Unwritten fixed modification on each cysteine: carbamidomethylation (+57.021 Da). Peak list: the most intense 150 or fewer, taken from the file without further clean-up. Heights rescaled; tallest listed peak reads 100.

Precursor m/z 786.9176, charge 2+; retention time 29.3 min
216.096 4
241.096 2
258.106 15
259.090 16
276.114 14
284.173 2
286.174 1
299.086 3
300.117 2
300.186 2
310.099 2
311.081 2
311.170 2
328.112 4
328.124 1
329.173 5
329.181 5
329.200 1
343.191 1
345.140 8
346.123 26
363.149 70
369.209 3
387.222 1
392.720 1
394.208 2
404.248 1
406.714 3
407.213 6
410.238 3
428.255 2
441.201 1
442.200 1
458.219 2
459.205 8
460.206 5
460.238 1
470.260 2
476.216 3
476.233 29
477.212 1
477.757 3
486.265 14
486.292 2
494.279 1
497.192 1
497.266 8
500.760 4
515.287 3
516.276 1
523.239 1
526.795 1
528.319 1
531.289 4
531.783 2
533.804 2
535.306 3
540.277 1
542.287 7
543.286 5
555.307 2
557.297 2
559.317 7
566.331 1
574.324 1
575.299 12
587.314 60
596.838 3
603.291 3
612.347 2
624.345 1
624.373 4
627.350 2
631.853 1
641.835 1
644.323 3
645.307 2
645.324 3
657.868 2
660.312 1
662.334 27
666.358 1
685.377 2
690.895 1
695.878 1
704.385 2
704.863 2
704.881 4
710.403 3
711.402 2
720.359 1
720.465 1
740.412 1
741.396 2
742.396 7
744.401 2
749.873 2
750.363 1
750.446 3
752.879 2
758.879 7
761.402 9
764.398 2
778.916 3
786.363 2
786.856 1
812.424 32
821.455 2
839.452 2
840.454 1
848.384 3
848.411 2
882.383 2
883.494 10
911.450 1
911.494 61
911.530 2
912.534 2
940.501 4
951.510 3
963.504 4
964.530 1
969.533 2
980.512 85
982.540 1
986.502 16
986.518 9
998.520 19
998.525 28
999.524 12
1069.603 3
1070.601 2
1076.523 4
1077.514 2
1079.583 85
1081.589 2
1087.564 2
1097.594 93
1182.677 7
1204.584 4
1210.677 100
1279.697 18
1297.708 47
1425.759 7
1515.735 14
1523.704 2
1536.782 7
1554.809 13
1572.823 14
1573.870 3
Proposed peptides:
1) RLSETPGAVSVISQE (prob. 99%)
Modified residues: none; Formula: C66H113N19O25; Error: +3.3 ppm; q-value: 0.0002; Neutral mass: 1571.821 Da; Order not fixed by the main ion series: R1-E4, P6-G7
Peak labels: 276.11 y2 +QE; 363.15 y3 +S; 476.23 y4 +I; 575.30 y5 +V; 662.33 y6 +S; 761.40 y7 +V; 986.52 y10 +PGA; 1087.56 y11 +T; 486.27 b4; 587.31 b5 +T; 741.40 b7 +PG; 812.42 b8 +A; 406.71 b8²⁺; 911.49 b9 +V; 998.53 b10 +S; 1097.59 b11 +V; 1210.68 b12 +I; 1297.71 b13 +S; 1425.76 b14 +Q; 258.11 y2-H2O; 259.09 y2-NH3; 345.14 y3-H2O; 346.12 y3-NH3; 458.22 y4-H2O; 459.21 y4-NH3; 557.30 y5-H2O; 644.32 y6-H2O; 645.31 y6-NH3; 666.36 b6-H2O; 980.51 b10-H2O; 1079.58 b11-H2O; 596.84 b12-H2O²⁺; 1279.70 b13-H2O; 704.39 b14-H2O²⁺; 704.88 b14-NH3²⁺; 559.32 a5; 883.49 a9; 1069.60 a11; 1182.68 a12; 1572.82 parent; 216.10 int SQ; 286.17 int VSV; 311.17 int ISQ-H2O; 329.18 int ISQ; 387.22 int SVIS; 460.21 y4-NH3 isotope; 645.32 y6-H2O isotope; 999.52 b10 isotope; 1070.60 a11 isotope

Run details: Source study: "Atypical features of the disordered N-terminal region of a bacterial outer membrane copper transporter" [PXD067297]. The biological material was derived from Caulobacter vibrioides NA1000. Experimental condition: strain: NA1000; medium: PYE. Digest: trypsin. The measurements were made on timsTOF Pro.